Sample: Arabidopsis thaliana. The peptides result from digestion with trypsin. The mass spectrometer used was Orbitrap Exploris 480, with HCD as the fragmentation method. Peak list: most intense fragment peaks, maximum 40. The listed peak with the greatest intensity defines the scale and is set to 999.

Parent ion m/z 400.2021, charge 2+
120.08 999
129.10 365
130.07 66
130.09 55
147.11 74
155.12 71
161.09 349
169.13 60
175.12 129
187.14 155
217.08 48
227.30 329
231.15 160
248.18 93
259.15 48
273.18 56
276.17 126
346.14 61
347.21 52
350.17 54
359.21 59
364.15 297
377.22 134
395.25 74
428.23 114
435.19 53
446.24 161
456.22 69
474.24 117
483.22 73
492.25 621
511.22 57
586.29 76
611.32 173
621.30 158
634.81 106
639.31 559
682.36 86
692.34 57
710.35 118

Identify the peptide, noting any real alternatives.
- KFTDFAA 0.98

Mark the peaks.
120.08 (imm. F), 492.25 (b4), 639.31 (b5), 161.09 (y2), 364.15 (int FTD), 611.32 (a5), 621.30 (b5-18), 377.22 (b3), 276.17 (b2), 710.35 (b6), 474.24 (b4-18), 248.18 (a2), 682.36 (a6), 346.14 (int FTD-18), 359.21 (b3-18), 692.34 (b6-18), 511.22 (int FTDF), 435.19 (int TDFA), 259.15 (b2-17), 217.08 (int TD)

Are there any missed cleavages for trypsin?
The peptide has 1, after K1.

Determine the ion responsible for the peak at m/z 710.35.
It is b6 at m/z 710.35: the first 6 residues (KFTDFA), charge 1+.

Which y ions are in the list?
y2.